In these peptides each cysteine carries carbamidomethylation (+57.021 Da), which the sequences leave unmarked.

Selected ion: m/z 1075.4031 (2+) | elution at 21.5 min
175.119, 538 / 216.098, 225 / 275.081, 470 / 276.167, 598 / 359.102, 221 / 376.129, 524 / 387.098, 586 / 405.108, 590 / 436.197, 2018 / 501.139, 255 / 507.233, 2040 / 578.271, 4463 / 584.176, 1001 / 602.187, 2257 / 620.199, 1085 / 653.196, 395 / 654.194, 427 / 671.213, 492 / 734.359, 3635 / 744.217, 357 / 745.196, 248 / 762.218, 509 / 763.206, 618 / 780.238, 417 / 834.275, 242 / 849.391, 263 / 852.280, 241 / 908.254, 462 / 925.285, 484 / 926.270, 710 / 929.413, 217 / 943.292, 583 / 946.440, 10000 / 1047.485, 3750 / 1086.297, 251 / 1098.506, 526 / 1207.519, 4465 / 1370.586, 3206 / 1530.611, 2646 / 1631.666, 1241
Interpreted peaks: 175.119 is y1 +R, 276.167 is y2 +T, 436.197 is y3 +C, 507.233 is y4 +A, 578.271 is y5 +A, 734.359 is y7 +GV, 849.391 is y8 +N(+0.98), 946.440 is y9 +P, 1047.485 is y10 +T, 1207.519 is y11 +C, 1370.586 is y12 +Y, 1530.611 is y13 +C, 1631.666 is y14 +T, 405.108 is b3 +EDC, 620.199 is b5 +NT, 780.238 is b6 +C, 943.292 is b7 +Y, 929.413 is y9-NH3, 387.098 is b3-H2O, 501.139 is b4-H2O, 602.187 is b5-H2O, 762.218 is b6-H2O, 763.206 is b6-NH3, 925.285 is b7-H2O, 926.270 is b7-NH3, 1086.297 is b8-NH3, 216.098 is internal NT, 275.081 is internal CN, 376.129 is internal CNT
Putative peptide: EDCNTCYCTPN(+0.98)GVAACTR, secure
Elemental formula: C82H128N26O34S4; Monoisotopic mass: 2148.7969 Da; Precursor mass error: -2.4 ppm; Share of listed intensity explained: 91%; Bonds covered: 14 of 17; From protein: Pacifastin domain-containing protein (NEZAVI_LOCUS463, A0A9P0E112); Position in protein: 170-187; Observed mass: 2148.792 Da; Order not shown by the fragments: E1-C3, G12-V13

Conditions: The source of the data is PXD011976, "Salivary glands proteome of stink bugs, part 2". The origin of the sample is Nezara viridula. The sample: material: salivary glands; sex and stage: mature female; extract: soluble protein extract, trypsin digest. The protease here was trypsin. The mass spectrometer used for acquisition was Q Exactive Plus.